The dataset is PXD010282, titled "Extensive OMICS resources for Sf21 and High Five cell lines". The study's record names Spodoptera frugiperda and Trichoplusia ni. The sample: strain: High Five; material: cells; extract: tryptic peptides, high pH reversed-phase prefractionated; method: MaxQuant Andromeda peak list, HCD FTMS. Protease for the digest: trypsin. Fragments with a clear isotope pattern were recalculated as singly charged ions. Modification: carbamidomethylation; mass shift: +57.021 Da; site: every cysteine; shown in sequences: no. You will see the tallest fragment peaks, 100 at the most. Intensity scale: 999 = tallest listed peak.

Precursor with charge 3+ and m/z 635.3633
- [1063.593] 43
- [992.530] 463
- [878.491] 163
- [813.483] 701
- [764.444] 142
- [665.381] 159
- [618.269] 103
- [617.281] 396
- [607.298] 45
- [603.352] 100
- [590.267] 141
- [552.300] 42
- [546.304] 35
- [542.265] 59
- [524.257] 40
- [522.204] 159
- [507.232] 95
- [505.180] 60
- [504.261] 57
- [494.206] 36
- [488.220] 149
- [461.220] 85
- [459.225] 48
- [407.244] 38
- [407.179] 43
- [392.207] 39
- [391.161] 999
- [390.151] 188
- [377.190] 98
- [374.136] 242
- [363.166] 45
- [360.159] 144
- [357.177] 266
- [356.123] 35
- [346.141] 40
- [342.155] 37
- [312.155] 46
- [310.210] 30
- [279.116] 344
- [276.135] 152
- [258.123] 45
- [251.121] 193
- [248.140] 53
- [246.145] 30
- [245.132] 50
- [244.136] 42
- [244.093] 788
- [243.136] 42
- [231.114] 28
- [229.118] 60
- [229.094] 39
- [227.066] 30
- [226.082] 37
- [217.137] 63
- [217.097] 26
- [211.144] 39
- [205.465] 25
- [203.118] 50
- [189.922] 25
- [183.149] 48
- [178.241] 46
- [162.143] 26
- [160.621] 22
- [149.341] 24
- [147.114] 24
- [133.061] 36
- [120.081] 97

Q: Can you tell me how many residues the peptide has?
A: Number of residues: 16.

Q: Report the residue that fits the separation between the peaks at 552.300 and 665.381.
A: A gap of 113.081 fits leucine or isoleucine (L/I), residue mass 113.084.

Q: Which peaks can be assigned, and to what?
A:
147.114,y(1) +K
603.352,y(5)
813.483,y(7) +PL
407.244,y(7)++
203.118,b(3)++ +RTF
552.300,b(4) +F
665.381,b(5) +L
764.444,b(6) +V
878.491,b(7) +N
992.530,b(8) +N
546.304,b(9)++ +V
120.081,imm. F

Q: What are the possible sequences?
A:
  RTFFLVNNVPLVTQQK - 99%